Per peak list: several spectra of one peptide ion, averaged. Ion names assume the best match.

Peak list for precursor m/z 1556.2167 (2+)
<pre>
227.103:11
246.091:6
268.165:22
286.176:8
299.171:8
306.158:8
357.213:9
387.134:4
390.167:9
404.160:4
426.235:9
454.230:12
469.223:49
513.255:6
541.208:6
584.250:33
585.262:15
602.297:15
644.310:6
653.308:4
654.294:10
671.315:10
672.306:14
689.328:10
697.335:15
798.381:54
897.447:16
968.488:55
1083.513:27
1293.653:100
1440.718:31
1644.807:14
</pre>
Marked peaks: y2 +MR at 306.158, y3 +Y at 469.223, y4 +D at 584.250, y5 +L at 697.335, y6 +T at 798.381, y7 +V at 897.447, y8 +A at 968.488, y9 +D at 1083.513, y11 +PI at 1293.653, y12 +F at 1440.718, y14 +GF at 1644.807, b3 +ATI at 286.176, b4 +A at 357.213, b6 +NM at 602.297, b7 +S at 689.328, b3-H2O at 268.165, b5-NH3 at 454.230, b7-H2O at 671.315, b7-NH3 at 672.306, int. PE at 227.103, int. NM at 246.091, int. IAN at 299.171, int. PEY at 390.167, int. ANMS at 404.160, y4 isotope at 585.262
Interpretation: ATIANMSPEYGATC[Carbamidomethyl]GFFPIDAVTLDYMR (99%)
Elemental formula: C138H207N33O43S3 | Monoisotopic mass: 3110.4188 Da | Explained intensity: 93% | Backbone bonds with an ion: 15 of 27 | From protein: Aconitate hydratase A (acnA, P25516) | Organism: Escherichia coli | Order not shown by the fragments: A1-I3, N5-M6, P8-C14, G15-F16, P18-I19, M27-R28

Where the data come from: Species sampled: Escherichia coli. The data were collected using HCD fragmentation.